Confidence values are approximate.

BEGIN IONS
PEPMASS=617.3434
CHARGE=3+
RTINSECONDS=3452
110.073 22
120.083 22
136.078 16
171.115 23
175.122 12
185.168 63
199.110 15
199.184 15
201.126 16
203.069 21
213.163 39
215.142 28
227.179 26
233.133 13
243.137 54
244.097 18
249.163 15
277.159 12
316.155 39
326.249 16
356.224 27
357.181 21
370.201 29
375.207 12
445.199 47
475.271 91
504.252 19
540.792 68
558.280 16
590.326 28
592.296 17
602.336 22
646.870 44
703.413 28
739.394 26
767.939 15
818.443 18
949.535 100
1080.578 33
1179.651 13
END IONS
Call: SDIEILVMPLHEVAQR (99%)
Mods: none
Precursor error: +17.1 ppm
Matched intensity: 81%
Bond coverage: 10 of 15
Organism: Brochothrix thermosphacta
Neutral mass: 1849.008 Da
Order not shown by the fragments: S1-D2, P9-L10, E12-Q15
What each peak is:
ion	m/z
y1+	175.122
y5+	602.336
y6+	739.394
y6++	370.201
y8+	949.535
y8++	475.271
y9+	1080.578
y9++	540.792
y10+	1179.651
y10++	590.326
y11++	646.870
y12++	703.413
y13++	767.939
b2+	203.069
b3+	316.155
b4+	445.199
b5+	558.280
VA internal	171.115
LV-CO internal	185.168
IL-CO internal	199.184
LV internal	213.163
IE-CO internal	215.142
IL internal	227.179
IE internal	243.137
ILV internal	326.249
IEI internal	356.224
immonium H	110.073

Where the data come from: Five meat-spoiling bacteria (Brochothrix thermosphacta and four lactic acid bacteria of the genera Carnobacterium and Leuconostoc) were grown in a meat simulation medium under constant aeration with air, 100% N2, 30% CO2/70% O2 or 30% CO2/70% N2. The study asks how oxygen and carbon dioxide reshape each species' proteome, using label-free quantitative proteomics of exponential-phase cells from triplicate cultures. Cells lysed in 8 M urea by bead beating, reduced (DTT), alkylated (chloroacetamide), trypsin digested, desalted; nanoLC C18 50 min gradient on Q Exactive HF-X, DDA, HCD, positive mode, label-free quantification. Conditions of this sample: material: bacterial cells; medium: meat simulation medium; time: exponential growth phase. The protein sample was treated with trypsin for digestion. The instrument in this experiment was Q Exactive HF-X; ions were fragmented by HCD.